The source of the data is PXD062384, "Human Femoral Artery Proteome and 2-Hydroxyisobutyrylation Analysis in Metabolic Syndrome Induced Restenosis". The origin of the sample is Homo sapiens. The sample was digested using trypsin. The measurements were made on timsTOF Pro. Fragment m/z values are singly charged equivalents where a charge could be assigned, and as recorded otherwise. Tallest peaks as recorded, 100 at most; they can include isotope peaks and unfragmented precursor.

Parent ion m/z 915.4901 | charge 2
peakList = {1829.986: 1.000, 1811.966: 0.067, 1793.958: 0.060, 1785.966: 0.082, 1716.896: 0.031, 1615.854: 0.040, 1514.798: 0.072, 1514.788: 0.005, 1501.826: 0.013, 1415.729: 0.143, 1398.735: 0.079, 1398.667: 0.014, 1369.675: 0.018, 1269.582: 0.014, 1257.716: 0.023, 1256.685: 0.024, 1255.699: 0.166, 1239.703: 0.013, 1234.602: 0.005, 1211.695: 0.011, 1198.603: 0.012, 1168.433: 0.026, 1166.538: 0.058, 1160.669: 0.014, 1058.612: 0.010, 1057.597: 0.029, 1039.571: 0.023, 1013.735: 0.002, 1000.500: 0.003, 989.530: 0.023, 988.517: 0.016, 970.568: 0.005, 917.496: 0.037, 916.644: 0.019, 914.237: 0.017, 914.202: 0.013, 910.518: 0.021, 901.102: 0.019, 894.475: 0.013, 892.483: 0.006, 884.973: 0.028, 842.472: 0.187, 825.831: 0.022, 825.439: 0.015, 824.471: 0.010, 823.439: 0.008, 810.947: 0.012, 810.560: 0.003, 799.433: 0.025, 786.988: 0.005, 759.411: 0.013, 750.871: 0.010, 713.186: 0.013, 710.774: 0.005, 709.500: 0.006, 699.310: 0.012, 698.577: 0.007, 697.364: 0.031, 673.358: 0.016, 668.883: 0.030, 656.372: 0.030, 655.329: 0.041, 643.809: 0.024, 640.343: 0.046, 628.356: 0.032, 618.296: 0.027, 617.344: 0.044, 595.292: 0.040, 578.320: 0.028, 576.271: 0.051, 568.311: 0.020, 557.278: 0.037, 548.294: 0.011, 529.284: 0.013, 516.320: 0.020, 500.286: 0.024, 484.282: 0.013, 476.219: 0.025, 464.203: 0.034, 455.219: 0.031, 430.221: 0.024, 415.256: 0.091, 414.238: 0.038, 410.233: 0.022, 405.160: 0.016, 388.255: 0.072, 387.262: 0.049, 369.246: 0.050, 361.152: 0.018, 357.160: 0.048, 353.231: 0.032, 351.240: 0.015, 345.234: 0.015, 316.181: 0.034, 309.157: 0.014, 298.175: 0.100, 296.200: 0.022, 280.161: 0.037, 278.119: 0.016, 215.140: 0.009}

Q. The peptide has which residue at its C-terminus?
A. Lysine (K).

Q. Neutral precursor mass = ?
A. 1828.966 Da, from (m/z − 1.00728) × 2.

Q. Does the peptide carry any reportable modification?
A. Yes. Present: carbamidomethylation on C5.

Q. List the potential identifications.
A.
  LTTVC[Carbamidomethyl]PTSKPQTQGLAK (prob. 0.99)

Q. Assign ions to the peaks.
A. y4 (388.255), y5 (516.320), y8 (842.472), y9 (970.568), y10 (1057.597), y12 (1255.699), y12^2 (628.356), y13 (1415.729), y14 (1514.798), y15 (1615.854), y16 (1716.896), b2 (215.140), b3 (316.181), b4 (415.256), b9 (988.517), y8-18 (824.471), y8-17 (825.439), y10-18 (1039.571), y15-18^2 (799.433), b3-18 (298.175), b5-18 (557.278), a4 (387.262), p (1829.986), internal VC[Carbamidomethyl]P (357.160), internal TVC[Carbamidomethyl] (361.152), internal PTSK (414.238)

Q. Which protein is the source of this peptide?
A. Proto-oncogene tyrosine-protein kinase Src (SRC, P12931), residues 244 to 260.